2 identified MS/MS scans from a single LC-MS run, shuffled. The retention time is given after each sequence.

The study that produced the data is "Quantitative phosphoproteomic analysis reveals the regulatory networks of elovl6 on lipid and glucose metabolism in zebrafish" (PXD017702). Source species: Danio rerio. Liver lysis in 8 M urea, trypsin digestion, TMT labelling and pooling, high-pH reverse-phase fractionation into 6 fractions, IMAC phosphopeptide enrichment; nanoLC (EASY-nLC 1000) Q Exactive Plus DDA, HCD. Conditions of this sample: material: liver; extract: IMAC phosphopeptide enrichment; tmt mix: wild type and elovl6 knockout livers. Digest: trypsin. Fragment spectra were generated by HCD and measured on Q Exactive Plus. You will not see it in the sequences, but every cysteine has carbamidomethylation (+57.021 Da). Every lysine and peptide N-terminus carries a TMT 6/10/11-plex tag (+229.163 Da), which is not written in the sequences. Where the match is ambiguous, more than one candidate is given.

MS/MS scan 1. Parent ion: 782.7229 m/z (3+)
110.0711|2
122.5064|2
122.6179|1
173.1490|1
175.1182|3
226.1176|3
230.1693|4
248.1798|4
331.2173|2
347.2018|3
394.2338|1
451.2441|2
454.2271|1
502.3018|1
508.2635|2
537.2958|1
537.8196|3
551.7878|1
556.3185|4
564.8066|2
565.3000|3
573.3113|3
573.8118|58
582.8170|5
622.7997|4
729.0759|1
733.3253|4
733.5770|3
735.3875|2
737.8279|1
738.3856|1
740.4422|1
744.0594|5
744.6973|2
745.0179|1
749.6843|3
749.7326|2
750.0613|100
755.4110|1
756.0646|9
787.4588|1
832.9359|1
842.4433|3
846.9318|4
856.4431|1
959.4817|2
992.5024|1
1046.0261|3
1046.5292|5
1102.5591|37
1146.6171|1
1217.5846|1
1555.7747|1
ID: THS[Phospho]RPQLDPYSAQPQVGR
Estimated confidence: very high, 98%
Ion assignments: 750.0613 prec-H3PO4+++, 573.8118 b8-H3PO4++, 1102.5591 y10+, 846.9318 b13-H3PO4++, 622.7997 b8++, 556.3185 y5+, 230.1693 cleaved tag, 347.2018 b4-H3PO4++, 175.1182 y1+, 842.4433 y8+, 226.1176 internal PQ, 959.4817 b15-H3PO4++, 110.0711 imm. H, 331.2173 b1+, 856.4431 y15++, 738.3856 y7-NH3+, 537.2958 b3-H3PO4+, 755.4110 y7+, 551.7878 y10++, 1217.5846 y11+, 1555.7747 y14+, 1146.6171 b8-H3PO4+, 454.2271 internal PQLD
Retention time: 24.0 min

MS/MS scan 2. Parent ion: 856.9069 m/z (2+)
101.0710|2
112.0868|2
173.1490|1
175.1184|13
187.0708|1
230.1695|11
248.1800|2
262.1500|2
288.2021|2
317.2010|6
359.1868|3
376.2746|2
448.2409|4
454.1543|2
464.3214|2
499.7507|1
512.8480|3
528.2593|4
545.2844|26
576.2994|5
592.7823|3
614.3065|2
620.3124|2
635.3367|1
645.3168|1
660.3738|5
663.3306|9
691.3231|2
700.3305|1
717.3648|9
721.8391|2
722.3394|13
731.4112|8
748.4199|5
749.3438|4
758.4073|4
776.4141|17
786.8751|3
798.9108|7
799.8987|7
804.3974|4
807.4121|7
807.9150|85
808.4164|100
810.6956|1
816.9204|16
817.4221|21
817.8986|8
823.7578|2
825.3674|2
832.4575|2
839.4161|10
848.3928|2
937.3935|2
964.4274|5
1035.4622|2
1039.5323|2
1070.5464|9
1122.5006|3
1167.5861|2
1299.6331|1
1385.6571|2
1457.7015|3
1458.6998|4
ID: SMQSLPQS[Phospho]PCIR
Estimated confidence: very high, 99%
Ion assignments: 808.4164 prec-H3PO4++ isotope, 807.9150 prec-H3PO4++, 545.2844 y4+, 776.4141 b5+, 175.1184 y1+, 230.1695 cleaved tag, 839.4161 y7-H3PO4+, 663.3306 b4+, 1070.5464 b8-H3PO4+, 317.2010 b1+, 748.4199 a5+, 576.2994 b3+, 448.2409 b2+, 528.2593 y4-NH3+, 758.4073 b5-H2O+, 1039.5323 y9-H3PO4+, 288.2021 y2+, 848.3928 prec-NH3++, 937.3935 y7+, 101.0710 imm. Q, 112.0868 imm. R-NH3, 614.3065 y5-H3PO4+, 645.3168 b4-H2O+, 635.3367 a4+
Retention time: 31.6 min